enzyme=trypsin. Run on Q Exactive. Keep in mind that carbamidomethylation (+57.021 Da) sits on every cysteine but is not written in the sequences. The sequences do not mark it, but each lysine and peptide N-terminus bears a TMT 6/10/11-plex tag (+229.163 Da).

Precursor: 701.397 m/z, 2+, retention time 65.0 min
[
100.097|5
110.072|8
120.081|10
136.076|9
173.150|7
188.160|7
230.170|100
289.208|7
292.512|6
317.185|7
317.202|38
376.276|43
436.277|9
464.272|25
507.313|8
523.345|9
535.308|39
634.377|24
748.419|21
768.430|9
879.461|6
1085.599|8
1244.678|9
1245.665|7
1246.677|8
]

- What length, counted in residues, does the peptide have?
  Length: 8 residues.

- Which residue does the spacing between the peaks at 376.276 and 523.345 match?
  They sit 147.069 apart, and that matches phenylalanine (F) (residue mass 147.068).

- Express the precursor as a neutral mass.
  1400.779 Da, calculated as (m/z − 1.00728) × 2.

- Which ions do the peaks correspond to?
  y_1 = 376.276, y_2 = 523.345, y_4 = 768.430, y_7 = 1085.599, b_1 = 317.202, b_2 = 464.272, b_3 = 535.308, b_4 = 634.377, b_5 = 748.419, b_6 = 879.461, a_1 = 289.208, a_2 = 436.277, a_3 = 507.313, F immonium = 120.081, tag ion = 230.170

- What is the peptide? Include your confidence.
  1) SFAVNMFK (almost certain, 99%)

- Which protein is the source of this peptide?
  Very long-chain specific acyl-CoA dehydrogenase, mitochondrial (acadvl, A0AB32TU96), residues 77 to 84.

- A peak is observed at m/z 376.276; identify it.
  m/z: 376.276 | Ion: y_1 | Description: the last residue (K), charge 1+

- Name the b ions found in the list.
  b1, b2, b3, b4, b5 and b6.